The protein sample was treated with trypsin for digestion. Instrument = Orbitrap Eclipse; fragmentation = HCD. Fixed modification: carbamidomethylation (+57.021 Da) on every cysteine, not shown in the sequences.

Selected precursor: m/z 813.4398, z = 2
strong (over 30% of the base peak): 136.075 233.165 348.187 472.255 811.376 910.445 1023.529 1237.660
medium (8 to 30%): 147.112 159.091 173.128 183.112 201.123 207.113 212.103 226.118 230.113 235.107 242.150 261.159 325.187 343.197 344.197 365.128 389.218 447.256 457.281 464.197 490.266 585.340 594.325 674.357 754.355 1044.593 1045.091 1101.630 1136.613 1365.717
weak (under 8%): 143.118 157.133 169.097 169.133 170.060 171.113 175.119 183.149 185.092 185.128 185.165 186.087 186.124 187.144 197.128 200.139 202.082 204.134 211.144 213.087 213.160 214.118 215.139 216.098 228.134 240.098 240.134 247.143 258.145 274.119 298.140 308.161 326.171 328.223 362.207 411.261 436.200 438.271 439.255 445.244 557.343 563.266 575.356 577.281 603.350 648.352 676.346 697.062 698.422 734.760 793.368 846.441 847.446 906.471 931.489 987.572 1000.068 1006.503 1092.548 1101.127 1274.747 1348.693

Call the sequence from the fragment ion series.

The precursor sits at m/z 813.4398 with charge 2+, so the neutral mass is 1624.865 Da.

y series, C-terminal end first, starting from the mass of water plus a proton (19.018):
y1 147.112: +128.094 = K
y3 348.187: +201.075 = possibly N + S
y4 447.256: +99.069 = V
y5 594.325: +147.069 = F
y6 754.355: +160.030 = C(+57.02)
y7 811.376: +57.021 = G
y8 910.445: +99.069 = V
y9 1023.529: +113.084 = L/I
y10 1136.613: +113.084 = L/I
y11 1237.660: +101.047 = T
From the final y ion to the full peptide (MH+): 388.21 = residues left unassigned

Here is the b series, read from the N-terminus and starting from a proton (1.007):
b2 261.159: +260.152 = possibly F + L/I
b3 389.218: +128.059 = Q
b4 490.266: +101.048 = T
b5 603.350: +113.084 = L/I
b? 1365.717: +762.367 = residues left unassigned
Delta (MH+ - H2O - last b): 242.14 = possibly E + L/I, or K + N

Joining the ladders at b 1365.717 and y 348.187: 87.02 = S
Joining the ladders at b 1365.717 and y 147.112: 114.05 = N

What the steps support is [260.152]QTLLVGCFVSNK; they leave the rest open. Any L could be I.

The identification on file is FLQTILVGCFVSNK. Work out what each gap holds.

FL weighs 260.152, for the gap of 260.152.
Peptide mass: 1624.865 Da (calculated).

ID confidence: very strong
Peak assignments: y1 (147.112) | internal LV-CO (185.165) | internal TI-CO (187.144) | internal TI-H2O (197.128) | internal SN (202.082) | internal QT-H2O (212.103) | internal LV (213.160) | internal TI (215.139) | internal QT (230.113) | a2 (233.165) | internal LQ (242.150) | internal FV (247.143) | b2 (261.159) | internal LQT-H2O (325.187) | internal TIL (328.223) | internal LQT (343.197) | y3 (348.187) | internal GCF (365.128) | b3 (389.218) | y4 (447.256) | internal VGCF (464.197) | b4-H2O (472.255) | b4 (490.266) | a5 (575.356) | b5-H2O (585.340) | y5 (594.325) | b5 (603.350) | y12-H2O 2+ (674.357) | b6-H2O (698.422) | y6 (754.355) | y7-H2O (793.368) | y7 (811.376) | y8 (910.445) | y9-NH3 (1006.503) | y9 (1023.529) | y10 (1136.613) | y11 (1237.660) | b12-NH3 (1348.693) | b12 (1365.717)